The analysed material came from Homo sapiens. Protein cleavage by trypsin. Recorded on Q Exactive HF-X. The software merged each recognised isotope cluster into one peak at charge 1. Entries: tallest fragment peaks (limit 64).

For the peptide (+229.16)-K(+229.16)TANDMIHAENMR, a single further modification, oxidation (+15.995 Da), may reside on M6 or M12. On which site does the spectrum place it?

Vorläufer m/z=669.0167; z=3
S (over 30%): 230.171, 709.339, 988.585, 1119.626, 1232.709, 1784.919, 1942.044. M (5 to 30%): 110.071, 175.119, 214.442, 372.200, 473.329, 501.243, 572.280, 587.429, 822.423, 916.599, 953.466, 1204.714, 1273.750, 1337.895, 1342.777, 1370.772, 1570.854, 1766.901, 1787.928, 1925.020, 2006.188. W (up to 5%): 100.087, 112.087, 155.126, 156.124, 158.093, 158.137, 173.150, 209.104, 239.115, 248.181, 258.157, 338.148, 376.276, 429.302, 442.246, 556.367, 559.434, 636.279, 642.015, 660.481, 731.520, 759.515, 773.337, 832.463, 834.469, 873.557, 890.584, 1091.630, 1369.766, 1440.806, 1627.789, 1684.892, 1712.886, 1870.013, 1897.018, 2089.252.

The modification is placed on M12, which gives (+229.16)-K(+229.16)TANDMIHAENM(+15.99)R. A fit to y(6) at 773.337, b(6) at 1119.626 and b(7) at 1232.709 is obtained with M12 and not with M6.

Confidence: 99%
Fragment matches: 988.585 is b(5); 1119.626 is b(6); 709.339 is y(6)-CH4SO; 1232.709 is b(7); 230.171 is intact tag; 110.071 is imm(H); 572.280 is y(5)-CH4SO; 175.119 is y(1); 953.466 is y(8)-CH4SO; 822.423 is y(7)-CH4SO; 1204.714 is a(7); 587.429 is b(1); 372.200 is y(3)-CH4SO; 501.243 is y(4)-CH4SO; 773.337 is y(6); 731.520 is a(3); 559.434 is a(1); 1091.630 is a(6); 1440.806 is b(9); 873.557 is b(4); 1369.766 is b(8); 660.481 is a(2); 636.279 is y(5); 759.515 is b(3); 112.087 is imm(R-NH3); 338.148 is internal HAE; 158.093 is y(1)-NH3; 258.157 is y(2)-CH4SO